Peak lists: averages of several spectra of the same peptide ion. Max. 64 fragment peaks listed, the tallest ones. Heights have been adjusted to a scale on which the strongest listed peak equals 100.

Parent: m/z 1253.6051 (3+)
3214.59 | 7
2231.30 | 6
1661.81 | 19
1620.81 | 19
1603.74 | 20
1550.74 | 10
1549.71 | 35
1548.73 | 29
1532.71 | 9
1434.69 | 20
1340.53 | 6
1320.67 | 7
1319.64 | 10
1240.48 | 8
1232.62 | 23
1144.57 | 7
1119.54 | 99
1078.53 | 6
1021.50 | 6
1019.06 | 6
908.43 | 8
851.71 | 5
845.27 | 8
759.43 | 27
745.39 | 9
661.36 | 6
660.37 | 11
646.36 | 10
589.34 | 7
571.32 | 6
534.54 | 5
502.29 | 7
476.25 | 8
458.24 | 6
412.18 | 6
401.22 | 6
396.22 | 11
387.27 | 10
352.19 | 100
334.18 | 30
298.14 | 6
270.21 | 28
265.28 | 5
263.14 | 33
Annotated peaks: y3 +VLR (387.27), y4 +D (502.29), y6 +NE (745.39), y7 +Y (908.43), y9 +PN (1119.54), y10 +L (1232.62), y11 +S (1319.64), y12 +N[Deamidated] (1434.69), y13 +N (1548.73), y14 +I (1661.81), y19++ (1078.53), b5 (476.25), b6 +L (589.34), b7 +A (660.37), b8 +V (759.43), b15 (1603.74), y18-NH3++ (1021.50), b5-H2O (458.24), b6-H2O (571.32), internal VY (263.14), internal AVY (334.18), internal PVQA (396.22), b7 13C (661.36)
Peptide: AGISFLAVYDGSC[Carbamidomethyl]FDPVQAVINN[Deamidated]SLPNYNEDVLR (0.85)
Modified residues: carbamidomethylation on C13 and deamidation on N23 | Formula: C167H252N42O55S | Theoretical neutral mass: 3757.7934 Da | Matched intensity: 58% | Backbone bonds with an ion: 15 of 33 | Source protein: Asparagine--tRNA ligase (asnS, P0A8M0) | Residues the ladder does not order: A1-F5, Y9-D15, P16-V20, P26-N27, N29-E30, V32-R34

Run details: Organism of origin: Escherichia coli. Fragmentation technique: HCD.